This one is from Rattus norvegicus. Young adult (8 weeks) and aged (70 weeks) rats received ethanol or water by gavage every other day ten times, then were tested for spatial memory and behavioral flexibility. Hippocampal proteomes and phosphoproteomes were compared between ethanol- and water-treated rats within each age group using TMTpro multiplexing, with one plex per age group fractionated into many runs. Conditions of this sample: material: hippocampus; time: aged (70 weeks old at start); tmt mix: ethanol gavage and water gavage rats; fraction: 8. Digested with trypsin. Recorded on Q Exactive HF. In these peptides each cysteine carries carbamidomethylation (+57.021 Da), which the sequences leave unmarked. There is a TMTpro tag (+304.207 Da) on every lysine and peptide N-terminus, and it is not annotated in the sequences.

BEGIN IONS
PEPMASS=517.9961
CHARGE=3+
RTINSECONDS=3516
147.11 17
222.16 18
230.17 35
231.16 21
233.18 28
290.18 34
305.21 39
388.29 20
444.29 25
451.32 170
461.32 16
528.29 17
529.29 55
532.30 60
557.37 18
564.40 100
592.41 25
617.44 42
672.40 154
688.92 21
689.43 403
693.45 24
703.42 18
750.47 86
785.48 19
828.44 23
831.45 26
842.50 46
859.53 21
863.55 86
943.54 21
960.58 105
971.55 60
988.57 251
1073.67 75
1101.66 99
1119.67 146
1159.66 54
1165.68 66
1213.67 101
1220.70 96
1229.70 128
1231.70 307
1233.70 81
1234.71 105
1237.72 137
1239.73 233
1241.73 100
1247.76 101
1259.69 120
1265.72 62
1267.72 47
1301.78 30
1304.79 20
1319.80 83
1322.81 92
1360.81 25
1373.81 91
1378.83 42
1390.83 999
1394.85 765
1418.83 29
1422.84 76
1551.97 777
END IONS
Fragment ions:
* 451.32 = y1 +K
* 564.40 = y2 +L
* 693.45 = y3 +E
* 750.47 = y4 +G
* 863.55 = y5 +L
* 461.32 = b1 +R
* 231.16 = b1(2+)
* 689.43 = b3 +LD
* 859.53 = b5 +LG
* 988.57 = b6 +E
* 1101.66 = b7 +L
* 557.37 = b2-NH3
* 672.40 = b3-NH3
* 785.48 = b4-NH3
* 842.50 = b5-NH3
* 971.55 = b6-NH3
* 960.58 = a6
* 1073.67 = a7
* 1551.97 = prec
* 305.21 = cleaved tag
Interpretation: RLDLGELK - 0.99
Formula: C57[13C]14H124N14[15N]4O19
Calculated monoisotopic mass: 1550.9641 Da
Precursor error: +1.5 ppm
Share of listed intensity explained: 36%
Cleavages seen: 6 of 7
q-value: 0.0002
Residues the ladder does not order: L2-D3